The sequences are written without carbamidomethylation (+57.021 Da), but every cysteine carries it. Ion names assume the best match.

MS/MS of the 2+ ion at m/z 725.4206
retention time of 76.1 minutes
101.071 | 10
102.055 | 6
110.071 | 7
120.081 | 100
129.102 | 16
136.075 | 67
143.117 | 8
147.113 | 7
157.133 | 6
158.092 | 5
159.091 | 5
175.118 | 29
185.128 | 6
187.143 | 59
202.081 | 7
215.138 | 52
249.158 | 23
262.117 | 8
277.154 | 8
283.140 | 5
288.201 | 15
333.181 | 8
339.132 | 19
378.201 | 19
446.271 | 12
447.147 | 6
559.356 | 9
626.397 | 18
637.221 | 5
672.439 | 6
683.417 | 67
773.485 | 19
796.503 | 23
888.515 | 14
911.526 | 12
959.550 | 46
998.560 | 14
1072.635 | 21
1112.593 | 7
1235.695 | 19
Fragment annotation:
175.118 → y1
446.271 → y4
559.356 → y5
672.439 → y6
773.485 → y7
888.515 → y8
959.550 → y9
1072.635 → y10
1235.695 → y11
215.138 → b2
378.201 → b3
158.092 → y1-NH3
187.143 → a2
157.133 → internal-IA-CO
185.128 → internal-IA
249.158 → internal-LY-CO
277.154 → internal-LY
136.075 → immonium Y
Peptide: TLYIADTLLGLTR
Reliability: 0.99
Modifications: none | Elemental formula: C66H112N16O20 | Theoretical neutral mass: 1448.8239 Da | Mass error: +1.9 ppm | Bond coverage: 9 of 12 | Protein: Strictosidine synthase conserved region domain-containing protein (PHATRDRAFT_44479, B7FU94) | Protein's organism: Phaeodactylum tricornutum | Observed mass: 1448.827 Da

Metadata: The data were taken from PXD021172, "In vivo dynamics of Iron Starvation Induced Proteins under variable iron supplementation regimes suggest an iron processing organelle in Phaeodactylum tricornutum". The sample material stems from Phaeodactylum tricornutum. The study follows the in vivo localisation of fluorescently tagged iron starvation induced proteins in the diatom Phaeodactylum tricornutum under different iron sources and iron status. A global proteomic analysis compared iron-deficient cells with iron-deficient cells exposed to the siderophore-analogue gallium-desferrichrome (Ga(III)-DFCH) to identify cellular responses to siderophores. The sample: material: cells. Protease for the digest: trypsin. Instrument: Q Exactive Plus.